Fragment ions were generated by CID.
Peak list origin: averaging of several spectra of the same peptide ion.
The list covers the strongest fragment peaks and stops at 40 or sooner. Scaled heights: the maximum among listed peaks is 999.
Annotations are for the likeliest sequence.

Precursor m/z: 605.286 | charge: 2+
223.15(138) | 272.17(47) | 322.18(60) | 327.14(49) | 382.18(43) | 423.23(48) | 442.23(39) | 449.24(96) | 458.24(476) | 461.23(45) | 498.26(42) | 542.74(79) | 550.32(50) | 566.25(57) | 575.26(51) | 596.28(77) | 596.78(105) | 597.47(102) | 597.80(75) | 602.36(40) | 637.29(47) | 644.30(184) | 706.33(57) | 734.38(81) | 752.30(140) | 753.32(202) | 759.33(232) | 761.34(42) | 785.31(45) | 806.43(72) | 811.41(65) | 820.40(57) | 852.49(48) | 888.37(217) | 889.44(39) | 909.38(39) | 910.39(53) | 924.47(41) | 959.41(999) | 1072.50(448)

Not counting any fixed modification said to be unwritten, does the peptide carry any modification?
No, none to report.

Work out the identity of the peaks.
959.41 is y8, 458.24 is y3, 1072.50 is y9, 759.33 is y6, 888.37 is y7, 644.30 is y5, 752.30 is b7, 223.15 is a2, 596.78 is precursor-H2O++ 13C, 596.28 is precursor-H2O++, 322.18 is b3, 566.25 is b5, 272.17 is y2

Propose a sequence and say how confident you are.
HLAEDADWPR [0.99]

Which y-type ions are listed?
y2, y3, y5, y6, y7, y8 and y9.